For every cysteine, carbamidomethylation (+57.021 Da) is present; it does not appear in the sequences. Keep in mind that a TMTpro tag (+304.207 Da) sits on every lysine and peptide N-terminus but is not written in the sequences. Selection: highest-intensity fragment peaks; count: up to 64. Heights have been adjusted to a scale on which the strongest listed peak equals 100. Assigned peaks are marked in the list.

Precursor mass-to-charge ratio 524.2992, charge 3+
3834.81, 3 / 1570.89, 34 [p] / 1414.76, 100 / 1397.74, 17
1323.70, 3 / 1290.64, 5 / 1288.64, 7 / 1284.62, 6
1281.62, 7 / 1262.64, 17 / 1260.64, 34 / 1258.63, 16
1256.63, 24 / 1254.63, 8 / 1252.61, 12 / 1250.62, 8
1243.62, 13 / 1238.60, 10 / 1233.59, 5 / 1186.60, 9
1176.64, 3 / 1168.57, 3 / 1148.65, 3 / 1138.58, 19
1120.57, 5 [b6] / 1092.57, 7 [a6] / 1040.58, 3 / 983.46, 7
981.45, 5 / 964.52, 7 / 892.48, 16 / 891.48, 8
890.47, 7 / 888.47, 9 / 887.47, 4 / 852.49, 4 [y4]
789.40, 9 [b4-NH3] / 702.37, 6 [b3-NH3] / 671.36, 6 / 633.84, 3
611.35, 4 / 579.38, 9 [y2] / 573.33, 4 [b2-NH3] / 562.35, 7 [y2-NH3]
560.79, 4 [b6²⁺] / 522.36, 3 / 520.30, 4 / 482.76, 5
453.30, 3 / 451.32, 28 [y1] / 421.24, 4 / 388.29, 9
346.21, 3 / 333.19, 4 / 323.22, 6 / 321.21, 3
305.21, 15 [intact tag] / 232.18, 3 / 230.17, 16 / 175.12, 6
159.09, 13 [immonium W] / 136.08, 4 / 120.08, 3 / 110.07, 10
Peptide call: REESWQK (prob. 0.95)
Monoisotopic mass: 1569.8760 Da; Explained intensity: 22%; Bond coverage: 3 of 6; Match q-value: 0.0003; Source protein: Ceramide transfer protein (Cert1, Q9EQG9); Species: Mus musculus; Observed mass: 1569.876 Da

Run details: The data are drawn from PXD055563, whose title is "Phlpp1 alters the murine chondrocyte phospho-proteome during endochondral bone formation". The sample was prepared from Mus musculus. Recorded for this sample: material: chondrocytes; extract: total protein (unenriched); fraction: 02. Digestion enzyme: trypsin. MS used: Orbitrap Fusion Lumos.